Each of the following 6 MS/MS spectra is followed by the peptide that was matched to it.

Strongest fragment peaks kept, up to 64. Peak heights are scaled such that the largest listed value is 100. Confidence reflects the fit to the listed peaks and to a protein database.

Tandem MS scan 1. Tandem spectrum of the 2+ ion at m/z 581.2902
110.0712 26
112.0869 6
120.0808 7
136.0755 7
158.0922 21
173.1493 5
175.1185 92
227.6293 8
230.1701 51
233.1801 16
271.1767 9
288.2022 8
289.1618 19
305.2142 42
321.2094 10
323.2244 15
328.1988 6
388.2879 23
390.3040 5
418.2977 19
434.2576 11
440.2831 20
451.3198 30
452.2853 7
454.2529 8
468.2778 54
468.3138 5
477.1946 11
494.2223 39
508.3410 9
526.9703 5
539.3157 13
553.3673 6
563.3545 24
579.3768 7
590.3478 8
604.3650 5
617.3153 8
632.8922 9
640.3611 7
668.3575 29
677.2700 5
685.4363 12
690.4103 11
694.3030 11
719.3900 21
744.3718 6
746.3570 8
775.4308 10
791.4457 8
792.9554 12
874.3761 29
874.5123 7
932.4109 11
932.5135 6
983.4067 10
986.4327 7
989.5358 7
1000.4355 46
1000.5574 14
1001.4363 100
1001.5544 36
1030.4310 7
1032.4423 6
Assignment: [+304.2071]-YAEC[+45.9877]GLR (confidence 90%)
Observed mass: 1160.566 Da
Labelled peaks:
110.0712 26 unknown
112.0869 6 Imm-R-NH3
120.0808 7 unknown
136.0755 7 Imm-Y
158.0922 21 y1-NH3
173.1493 5 unknown
175.1185 92 y1
227.6293 8 unknown
230.1701 51 unknown
233.1801 16 unknown
271.1767 9 y2-NH3
288.2022 8 y2
289.1618 19 unknown
305.2142 42 whole tag
321.2094 10 unknown
323.2244 15 unknown
328.1988 6 y3-NH3
388.2879 23 unknown
390.3040 5 unknown
418.2977 19 unknown
434.2576 11 unknown
440.2831 20 a1
451.3198 30 unknown
452.2853 7 unknown
454.2529 8 unknown
468.2778 54 b1
468.3138 5 unknown
477.1946 11 y4-NH3
494.2223 39 y4
508.3410 9 unknown
526.9703 5 unknown
539.3157 13 b2
553.3673 6 unknown
563.3545 24 unknown
579.3768 7 unknown
590.3478 8 unknown
604.3650 5 unknown
617.3153 8 unknown
632.8922 9 unknown
640.3611 7 a3
668.3575 29 b3
677.2700 5 y6-NH3
685.4363 12 unknown
690.4103 11 unknown
694.3030 11 y6
719.3900 21 unknown
744.3718 6 unknown
746.3570 8 unknown
775.4308 10 unknown
791.4457 8 unknown
792.9554 12 unknown
874.3761 29 b5
874.5123 7 unknown
932.4109 11 unknown
932.5135 6 unknown
983.4067 10 unknown
986.4327 7 unknown
989.5358 7 unknown
1000.4355 46 unknown
1000.5574 14 unknown
1001.4363 100 unknown
1001.5544 36 unknown
1030.4310 7 unknown
1032.4423 6 unknown

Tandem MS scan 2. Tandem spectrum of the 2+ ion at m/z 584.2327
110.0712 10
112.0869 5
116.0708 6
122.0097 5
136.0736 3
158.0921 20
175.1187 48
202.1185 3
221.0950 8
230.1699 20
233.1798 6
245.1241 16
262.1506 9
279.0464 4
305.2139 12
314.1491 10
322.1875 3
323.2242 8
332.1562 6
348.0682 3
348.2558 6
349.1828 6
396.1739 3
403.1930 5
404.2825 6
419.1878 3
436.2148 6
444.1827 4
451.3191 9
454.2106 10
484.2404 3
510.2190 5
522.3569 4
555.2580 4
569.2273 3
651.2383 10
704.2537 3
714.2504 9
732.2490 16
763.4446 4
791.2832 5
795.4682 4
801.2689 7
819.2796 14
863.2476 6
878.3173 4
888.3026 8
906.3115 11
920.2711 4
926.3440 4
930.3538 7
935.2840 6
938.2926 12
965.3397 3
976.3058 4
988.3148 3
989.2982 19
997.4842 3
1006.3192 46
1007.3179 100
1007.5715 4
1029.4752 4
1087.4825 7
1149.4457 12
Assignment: [+304.2071]-C[+45.9877]EC[+45.9877]SSSR (confidence 90%)
Observed mass: 1166.451 Da
Labelled peaks:
110.0712 10 unknown
112.0869 5 Imm-R-NH3
116.0708 6 unknown
122.0097 5 unknown
136.0736 3 unknown
158.0921 20 y1-NH3
175.1187 48 y1
202.1185 3 unknown
221.0950 8 unknown
230.1699 20 unknown
233.1798 6 unknown
245.1241 16 y2-NH3
262.1506 9 y2
279.0464 4 unknown
305.2139 12 whole tag
314.1491 10 unknown
322.1875 3 unknown
323.2242 8 unknown
332.1562 6 y3-NH3
348.0682 3 unknown
348.2558 6 unknown
349.1828 6 y3
396.1739 3 unknown
403.1930 5 unknown
404.2825 6 unknown
419.1878 3 y4-NH3
436.2148 6 y4
444.1827 4 unknown
451.3191 9 unknown
454.2106 10 b1
484.2404 3 unknown
510.2190 5 unknown
522.3569 4 unknown
555.2580 4 a2
569.2273 3 unknown
651.2383 10 unknown
704.2537 3 a3
714.2504 9 y6
732.2490 16 b3
763.4446 4 unknown
791.2832 5 a4
795.4682 4 unknown
801.2689 7 b4-H2O
819.2796 14 b4
863.2476 6 unknown
878.3173 4 a5
888.3026 8 b5-H2O
906.3115 11 b5
920.2711 4 unknown
926.3440 4 unknown
930.3538 7 unknown
935.2840 6 unknown
938.2926 12 unknown
965.3397 3 unknown
976.3058 4 unknown
988.3148 3 unknown
989.2982 19 unknown
997.4842 3 unknown
1006.3192 46 unknown
1007.3179 100 unknown
1007.5715 4 unknown
1029.4752 4 unknown
1087.4825 7 unknown
1149.4457 12 unknown

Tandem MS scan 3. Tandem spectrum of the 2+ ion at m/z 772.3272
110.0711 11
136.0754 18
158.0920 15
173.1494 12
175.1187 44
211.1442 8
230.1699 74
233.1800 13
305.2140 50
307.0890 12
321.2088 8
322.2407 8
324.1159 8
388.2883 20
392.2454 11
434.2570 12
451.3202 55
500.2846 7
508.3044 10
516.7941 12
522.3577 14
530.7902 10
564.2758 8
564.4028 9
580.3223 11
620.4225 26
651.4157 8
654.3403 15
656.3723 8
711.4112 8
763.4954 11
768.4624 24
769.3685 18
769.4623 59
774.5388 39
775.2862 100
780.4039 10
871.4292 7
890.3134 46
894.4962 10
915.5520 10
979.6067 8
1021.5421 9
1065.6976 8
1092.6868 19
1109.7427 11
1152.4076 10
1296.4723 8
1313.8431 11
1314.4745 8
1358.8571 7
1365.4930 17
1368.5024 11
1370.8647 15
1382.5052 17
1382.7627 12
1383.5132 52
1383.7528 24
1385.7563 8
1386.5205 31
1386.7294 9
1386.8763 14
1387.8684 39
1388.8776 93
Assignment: [+304.2071]-SFDDSGSGYC[+45.9877]R (confidence 90%)
Observed mass: 1542.640 Da
Labelled peaks:
110.0711 11 unknown
136.0754 18 Imm-Y
158.0920 15 y1-NH3
173.1494 12 unknown
175.1187 44 y1
211.1442 8 unknown
230.1699 74 unknown
233.1800 13 unknown
305.2140 50 whole tag
307.0890 12 y2-NH3
321.2088 8 unknown
322.2407 8 unknown
324.1159 8 y2
388.2883 20 unknown
392.2454 11 b1
434.2570 12 unknown
451.3202 55 unknown
500.2846 7 unknown
508.3044 10 unknown
516.7941 12 unknown
522.3577 14 unknown
530.7902 10 unknown
564.2758 8 unknown
564.4028 9 unknown
580.3223 11 unknown
620.4225 26 unknown
651.4157 8 unknown
654.3403 15 b3
656.3723 8 unknown
711.4112 8 unknown
763.4954 11 unknown
768.4624 24 unknown
769.3685 18 b4
769.4623 59 unknown
774.5388 39 unknown
775.2862 100 y7
780.4039 10 unknown
871.4292 7 unknown
890.3134 46 y8
894.4962 10 unknown
915.5520 10 unknown
979.6067 8 unknown
1021.5421 9 unknown
1065.6976 8 unknown
1092.6868 19 unknown
1109.7427 11 unknown
1152.4076 10 y10
1296.4723 8 unknown
1313.8431 11 unknown
1314.4745 8 unknown
1358.8571 7 unknown
1365.4930 17 unknown
1368.5024 11 unknown
1370.8647 15 unknown
1382.5052 17 unknown
1382.7627 12 unknown
1383.5132 52 unknown
1383.7528 24 unknown
1385.7563 8 unknown
1386.5205 31 unknown
1386.7294 9 unknown
1386.8763 14 unknown
1387.8684 39 unknown
1388.8776 93 unknown

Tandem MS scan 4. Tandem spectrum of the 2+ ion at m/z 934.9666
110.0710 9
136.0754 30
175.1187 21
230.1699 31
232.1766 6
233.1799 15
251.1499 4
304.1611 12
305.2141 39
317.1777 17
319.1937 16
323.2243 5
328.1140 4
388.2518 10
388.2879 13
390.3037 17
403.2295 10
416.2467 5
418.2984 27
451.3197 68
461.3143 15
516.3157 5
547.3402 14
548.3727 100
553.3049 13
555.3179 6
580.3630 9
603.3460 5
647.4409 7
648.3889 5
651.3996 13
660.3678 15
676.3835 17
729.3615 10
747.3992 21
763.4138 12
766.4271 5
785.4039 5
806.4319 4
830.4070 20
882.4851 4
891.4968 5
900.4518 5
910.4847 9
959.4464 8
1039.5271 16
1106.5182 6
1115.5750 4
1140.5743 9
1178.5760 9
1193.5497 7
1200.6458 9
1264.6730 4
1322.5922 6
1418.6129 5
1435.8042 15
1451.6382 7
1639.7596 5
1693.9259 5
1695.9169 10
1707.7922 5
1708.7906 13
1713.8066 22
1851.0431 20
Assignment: [+304.2071]-IEESFETC[+45.9877]EK[+304.2071] (confidence 90%)
Observed mass: 1867.919 Da
Labelled peaks:
110.0710 9 unknown
136.0754 30 unknown
175.1187 21 unknown
230.1699 31 unknown
232.1766 6 unknown
233.1799 15 unknown
251.1499 4 unknown
304.1611 12 unknown
305.2141 39 whole tag
317.1777 17 unknown
319.1937 16 unknown
323.2243 5 unknown
328.1140 4 unknown
388.2518 10 unknown
388.2879 13 unknown
390.3037 17 a1
403.2295 10 unknown
416.2467 5 unknown
418.2984 27 b1
451.3197 68 y1
461.3143 15 unknown
516.3157 5 unknown
547.3402 14 b2
548.3727 100 unknown
553.3049 13 unknown
555.3179 6 unknown
580.3630 9 y2
603.3460 5 unknown
647.4409 7 unknown
648.3889 5 a3
651.3996 13 unknown
660.3678 15 unknown
676.3835 17 b3
729.3615 10 y3
747.3992 21 unknown
763.4138 12 b4
766.4271 5 unknown
785.4039 5 unknown
806.4319 4 unknown
830.4070 20 y4
882.4851 4 a5
891.4968 5 unknown
900.4518 5 unknown
910.4847 9 b5
959.4464 8 y5
1039.5271 16 b6
1106.5182 6 y6
1115.5750 4 unknown
1140.5743 9 b7
1178.5760 9 unknown
1193.5497 7 y7
1200.6458 9 unknown
1264.6730 4 unknown
1322.5922 6 y8
1418.6129 5 b9
1435.8042 15 unknown
1451.6382 7 y9
1639.7596 5 unknown
1693.9259 5 unknown
1695.9169 10 unknown
1707.7922 5 unknown
1708.7906 13 unknown
1713.8066 22 unknown
1851.0431 20 unknown

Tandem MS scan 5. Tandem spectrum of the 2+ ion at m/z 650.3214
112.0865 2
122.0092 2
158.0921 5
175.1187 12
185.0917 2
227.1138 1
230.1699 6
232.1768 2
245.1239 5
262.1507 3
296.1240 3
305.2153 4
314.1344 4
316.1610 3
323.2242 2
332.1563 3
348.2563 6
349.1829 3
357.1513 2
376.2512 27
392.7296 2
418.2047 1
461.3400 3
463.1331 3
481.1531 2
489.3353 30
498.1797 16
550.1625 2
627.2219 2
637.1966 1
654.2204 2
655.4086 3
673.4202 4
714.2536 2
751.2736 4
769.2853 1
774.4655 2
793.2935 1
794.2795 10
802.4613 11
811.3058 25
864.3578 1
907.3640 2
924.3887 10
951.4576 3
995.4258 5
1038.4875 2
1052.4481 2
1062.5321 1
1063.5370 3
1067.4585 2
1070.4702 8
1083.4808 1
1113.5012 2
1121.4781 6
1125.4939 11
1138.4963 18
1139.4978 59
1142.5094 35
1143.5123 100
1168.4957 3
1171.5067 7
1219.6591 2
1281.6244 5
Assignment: [+304.2071]-ALPSEC[+45.9877]SSR (confidence 90%)
Observed mass: 1298.628 Da
Labelled peaks:
112.0865 2 Imm-R-NH3
122.0092 2 unknown
158.0921 5 y1-NH3
175.1187 12 y1
185.0917 2 unknown
227.1138 1 unknown
230.1699 6 unknown
232.1768 2 unknown
245.1239 5 y2-NH3
262.1507 3 y2
296.1240 3 internal PSE-H2O
305.2153 4 whole tag
314.1344 4 internal PSE
316.1610 3 unknown
323.2242 2 unknown
332.1563 3 y3-NH3
348.2563 6 a1
349.1829 3 y3
357.1513 2 unknown
376.2512 27 b1
392.7296 2 unknown
418.2047 1 unknown
461.3400 3 a2
463.1331 3 internal PSEC[+45.9877]
481.1531 2 y4-NH3
489.3353 30 b2
498.1797 16 y4
550.1625 2 internal PSEC[+45.9877]S
627.2219 2 y5
637.1966 1 internal PSEC[+45.9877]SS
654.2204 2 unknown
655.4086 3 b4-H2O
673.4202 4 b4
714.2536 2 y6
751.2736 4 unknown
769.2853 1 unknown
774.4655 2 a5
793.2935 1 y7-H2O
794.2795 10 y7-NH3
802.4613 11 b5
811.3058 25 y7
864.3578 1 unknown
907.3640 2 y8-NH3
924.3887 10 y8
951.4576 3 b6
995.4258 5 unknown
1038.4875 2 b7
1052.4481 2 unknown
1062.5321 1 unknown
1063.5370 3 unknown
1067.4585 2 unknown
1070.4702 8 unknown
1083.4808 1 unknown
1113.5012 2 unknown
1121.4781 6 unknown
1125.4939 11 unknown
1138.4963 18 unknown
1139.4978 59 unknown
1142.5094 35 unknown
1143.5123 100 unknown
1168.4957 3 unknown
1171.5067 7 unknown
1219.6591 2 unknown
1281.6244 5 unknown

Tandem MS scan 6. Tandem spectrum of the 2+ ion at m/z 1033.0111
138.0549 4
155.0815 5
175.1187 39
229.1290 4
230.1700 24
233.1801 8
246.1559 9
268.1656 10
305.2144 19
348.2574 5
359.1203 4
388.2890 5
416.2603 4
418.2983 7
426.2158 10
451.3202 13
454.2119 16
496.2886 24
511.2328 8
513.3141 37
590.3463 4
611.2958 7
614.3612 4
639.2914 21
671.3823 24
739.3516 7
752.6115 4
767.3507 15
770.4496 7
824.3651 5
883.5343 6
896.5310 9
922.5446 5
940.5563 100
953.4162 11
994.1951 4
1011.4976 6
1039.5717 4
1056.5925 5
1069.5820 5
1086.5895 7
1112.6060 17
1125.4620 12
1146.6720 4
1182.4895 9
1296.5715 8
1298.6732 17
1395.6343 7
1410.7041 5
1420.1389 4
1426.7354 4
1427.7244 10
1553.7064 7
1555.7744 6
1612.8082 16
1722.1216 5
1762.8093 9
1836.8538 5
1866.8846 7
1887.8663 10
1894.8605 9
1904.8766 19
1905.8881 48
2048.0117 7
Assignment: [+304.2071]-C[+45.9877]GQQGEGDGLVGTPGLAR (confidence 90%)
Observed mass: 2064.008 Da
Labelled peaks:
138.0549 4 unknown
155.0815 5 internal PG
175.1187 39 y1
229.1290 4 y2-NH3
230.1700 24 unknown
233.1801 8 unknown
246.1559 9 y2
268.1656 10 internal PGL
305.2144 19 whole tag
348.2574 5 unknown
359.1203 4 internal GEGD
388.2890 5 unknown
416.2603 4 y4
418.2983 7 unknown
426.2158 10 a1
451.3202 13 unknown
454.2119 16 b1
496.2886 24 y5-NH3
511.2328 8 b2
513.3141 37 y5
590.3463 4 unknown
611.2958 7 a3
614.3612 4 y6
639.2914 21 b3
671.3823 24 y7
739.3516 7 a4
752.6115 4 unknown
767.3507 15 b4
770.4496 7 y8
824.3651 5 b5
883.5343 6 y9
896.5310 9 unknown
922.5446 5 y10-H2O
940.5563 100 y10
953.4162 11 b6
994.1951 4 unknown
1011.4976 6 unknown
1039.5717 4 unknown
1056.5925 5 unknown
1069.5820 5 unknown
1086.5895 7 unknown
1112.6060 17 y12
1125.4620 12 b8
1146.6720 4 unknown
1182.4895 9 b9
1296.5715 8 unknown
1298.6732 17 y14
1395.6343 7 unknown
1410.7041 5 unknown
1420.1389 4 unknown
1426.7354 4 y15
1427.7244 10 unknown
1553.7064 7 unknown
1555.7744 6 unknown
1612.8082 16 unknown
1722.1216 5 unknown
1762.8093 9 unknown
1836.8538 5 unknown
1866.8846 7 unknown
1887.8663 10 unknown
1894.8605 9 unknown
1904.8766 19 unknown
1905.8881 48 unknown
2048.0117 7 unknown

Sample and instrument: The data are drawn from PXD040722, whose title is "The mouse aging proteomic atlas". The specimen is from Mus musculus. Peptides were generated by digestion with trypsin. The mass spectrometer used for acquisition was Orbitrap Fusion Lumos.